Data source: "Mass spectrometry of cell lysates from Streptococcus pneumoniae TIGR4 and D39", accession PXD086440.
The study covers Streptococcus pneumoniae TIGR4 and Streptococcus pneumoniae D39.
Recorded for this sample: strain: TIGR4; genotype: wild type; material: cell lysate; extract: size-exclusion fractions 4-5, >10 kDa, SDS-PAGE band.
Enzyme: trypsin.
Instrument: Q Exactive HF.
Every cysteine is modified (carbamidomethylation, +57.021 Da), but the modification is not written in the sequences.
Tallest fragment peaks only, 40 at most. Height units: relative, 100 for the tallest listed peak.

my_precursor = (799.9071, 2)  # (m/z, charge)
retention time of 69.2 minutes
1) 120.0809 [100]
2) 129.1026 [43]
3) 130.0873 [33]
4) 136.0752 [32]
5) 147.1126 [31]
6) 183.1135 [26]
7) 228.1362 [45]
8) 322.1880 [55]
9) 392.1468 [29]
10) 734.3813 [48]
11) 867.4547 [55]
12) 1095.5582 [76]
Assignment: AGVFEDLSNKDYLK
Confidence in the match: 90%
Other contenders: -
Modifications: none
Elemental formula: C72H111N17O24
Theoretical neutral mass: 1597.7988 Da
Mass error: +0.5 ppm
Intensity explained: 77%
Backbone bonds with an ion: 4 of 13
Protein match: Sugar ABC transporter, sugar-binding protein (rafE, A0A0H2ZPT8)
Residues: 105-118
Species: Streptococcus pneumoniae
Stretches of unproven order: A1-V3, F4-E5, D6-L7, S8-L13
Explained peaks:
1) 120.0809 [100] (imm F)
2) 129.1026 [43] (y1-H2O)
3) 130.0873 [33] (y1-NH3)
4) 136.0752 [32] (imm Y)
5) 147.1126 [31] (y1)
6) 183.1135 [26] (?)
7) 228.1362 [45] (b3)
8) 322.1880 [55] (?)
9) 392.1468 [29] (FED internal)
10) 734.3813 [48] (?)
11) 867.4547 [55] (y7)
12) 1095.5582 [76] (y9)